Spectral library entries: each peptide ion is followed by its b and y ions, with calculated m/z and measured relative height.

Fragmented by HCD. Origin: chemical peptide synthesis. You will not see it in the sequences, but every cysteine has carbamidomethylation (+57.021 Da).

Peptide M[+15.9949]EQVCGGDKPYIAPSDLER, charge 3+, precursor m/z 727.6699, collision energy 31
• 175.119	13% y1
• 277.085	30% b2
• 304.162	2% y2
• 358.682	24% y6^2
• 394.201	6% y7^2
• 405.144	54% b3
• 417.246	18% y3
• 504.212	21% b4
• 532.273	2% y4
• 532.275	2% y9^2
• 559.734	2% b10^2
• 580.801	12% y10^2
• 619.305	11% y5
• 641.266	2% b11^2
• 644.848	10% y11^2
• 664.243	4% b5
• 716.357	100% y6
• 730.873	3% y13^2
• 733.326	2% b13^2
• 759.383	20% y14^2
• 787.394	61% y7
• 839.399	61% y15^2
• 888.933	35% y16^2
• 893.313	4% b8
• 900.479	20% y8
• 952.962	17% y17^2
• 1017.483	8% y18^2
• 1063.542	11% y9
• 1160.595	43% y10

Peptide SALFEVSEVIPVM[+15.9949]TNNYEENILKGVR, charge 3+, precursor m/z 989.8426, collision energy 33
• 159.076	29% b2
• 175.119	23% y1
• 272.160	91% b3
• 274.187	5% y2
• 331.209	57% y3
• 343.240	2% y6^2
• 419.229	23% b4
• 459.304	28% y4
• 529.304	2% y9^2
• 548.271	29% b5
• 572.388	27% y5
• 647.340	11% b6
• 667.857	3% y11^2
• 685.472	4% y6
• 724.878	3% y12^2
• 734.372	3% b7
• 775.402	4% y13^2
• 799.515	14% y7
• 848.920	16% y14^2
• 863.415	6% b8
• 898.454	6% y15^2
• 928.557	16% y8
• 946.980	100% y16^2
• 962.483	4% b9
• 1003.522	23% y17^2
• 1053.057	3% y18^2
• 1057.600	21% y9
• 1161.094	6% y20^2
• 1210.628	2% y21^2
• 1220.663	15% y10
• 1275.149	1% y22^2
• 1334.706	13% y11
• 1448.749	14% y12
• 1549.797	20% y13
• 1696.832	5% y14
• 1795.901	2% y15
• 1892.953	19% y16

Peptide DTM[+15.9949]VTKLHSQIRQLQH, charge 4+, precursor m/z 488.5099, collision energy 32
• 156.077	100% y1
• 217.082	17% b2
• 284.135	2% y2
• 364.117	7% b3
• 382.876	7% y9^3
• 397.219	2% y3
• 397.735	2% y6^2
• 420.570	4% y10^3
• 461.764	2% y7^2
• 463.269	10% y11^3
• 471.739	2% b8^2
• 496.951	36% y12^3
• 505.281	23% y8^2
• 529.974	45% y13^3
• 573.810	31% y9^2
• 578.986	39% y14^3
• 599.321	3% b15^3
• 612.668	5% y15^3
• 630.352	18% y10^2
• 681.379	3% y5
• 694.399	11% y11^2
• 744.923	18% y12^2
• 794.458	3% y13^2
• 794.463	3% y6
• 1009.554	3% y8

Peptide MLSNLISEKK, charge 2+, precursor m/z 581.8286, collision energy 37
• 147.113	100% y1
• 245.132	30% b2
• 275.208	51% y2
• 332.164	21% b3
• 404.250	13% y3
• 446.207	10% b4
• 459.766	7% y8^2
• 491.282	68% y4
• 604.366	44% y5
• 717.451	24% y6
• 831.493	31% y7
• 918.525	74% y8
• 1031.609	20% y9

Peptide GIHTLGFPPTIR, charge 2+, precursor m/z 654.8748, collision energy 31
• 171.113	1% b2
• 175.119	17% y1
• 288.203	3% y2
• 290.166	40% b6^2
• 308.172	56% b3
• 389.251	1% y3
• 409.219	34% b4
• 486.303	6% y4
• 511.277	1% b10^2
• 522.303	8% b5
• 569.822	30% y10^2
• 579.325	8% b6
• 583.356	72% y5
• 726.393	11% b7
• 730.425	18% y6
• 787.446	100% y7
• 900.530	65% y8
• 920.499	1% b9
• 1001.578	73% y9
• 1138.637	4% y10

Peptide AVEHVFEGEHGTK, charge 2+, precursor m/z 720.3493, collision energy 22
• 147.113	4% y1
• 171.113	10% b2
• 248.160	3% y2
• 300.155	3% b3
• 305.182	22% y3
• 437.214	42% b4
• 442.241	25% y4
• 536.283	79% b5
• 568.262	4% b10^2
• 570.775	94% y10^2
• 571.283	25% y5
• 628.305	28% y6
• 635.297	88% y11^2
• 647.297	40% b12^2
• 683.351	20% b6
• 684.831	11% y12^2
• 757.348	20% y7
• 812.394	26% b7
• 869.415	4% b8
• 904.416	100% y8
• 998.458	19% b9
• 1003.484	45% y9
• 1135.517	12% b10
• 1140.543	17% y10
• 1192.538	6% b11
• 1269.586	11% y11

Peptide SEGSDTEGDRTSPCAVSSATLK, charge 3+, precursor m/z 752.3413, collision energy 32
• 147.113	17% y1
• 217.082	71% b2
• 260.197	11% y2
• 274.103	17% b3
• 361.135	6% b4
• 361.245	14% y3
• 432.282	6% y4
• 476.162	3% b5
• 517.271	16% y10^2
• 519.314	11% y5
• 606.346	28% y6
• 689.361	13% y13^2
• 705.414	16% y7
• 746.875	5% y14^2
• 775.386	42% y15^2
• 776.451	19% y8
• 839.907	34% y16^2
• 890.431	40% y17^2
• 936.482	8% y9
• 947.944	31% y18^2
• 991.460	17% y19^2
• 1019.971	100% y20^2
• 1033.535	20% y10
• 1084.492	2% y21^2
• 1221.614	2% y12
• 1222.482	8% b12